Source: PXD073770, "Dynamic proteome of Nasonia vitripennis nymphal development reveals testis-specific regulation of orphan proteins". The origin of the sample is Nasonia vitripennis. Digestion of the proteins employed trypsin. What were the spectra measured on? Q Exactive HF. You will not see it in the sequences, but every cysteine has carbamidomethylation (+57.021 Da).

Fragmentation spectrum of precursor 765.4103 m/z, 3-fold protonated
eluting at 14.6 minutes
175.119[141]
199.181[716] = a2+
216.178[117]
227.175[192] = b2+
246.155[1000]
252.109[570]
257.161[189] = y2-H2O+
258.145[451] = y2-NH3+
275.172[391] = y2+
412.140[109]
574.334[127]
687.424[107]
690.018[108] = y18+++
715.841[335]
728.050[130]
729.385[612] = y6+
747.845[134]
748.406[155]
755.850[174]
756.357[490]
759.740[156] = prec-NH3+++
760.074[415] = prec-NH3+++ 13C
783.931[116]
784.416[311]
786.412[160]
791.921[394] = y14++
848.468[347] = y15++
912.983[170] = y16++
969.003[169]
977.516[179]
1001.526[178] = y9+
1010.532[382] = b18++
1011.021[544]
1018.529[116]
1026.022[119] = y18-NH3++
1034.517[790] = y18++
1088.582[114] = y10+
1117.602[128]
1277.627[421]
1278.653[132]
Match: LLDQEIHKTQSSGKPNKDQK
Match probability: 90%
Precursor error: +2.8 ppm
Intensity explained: 49%
Bonds covered: 8 of 19
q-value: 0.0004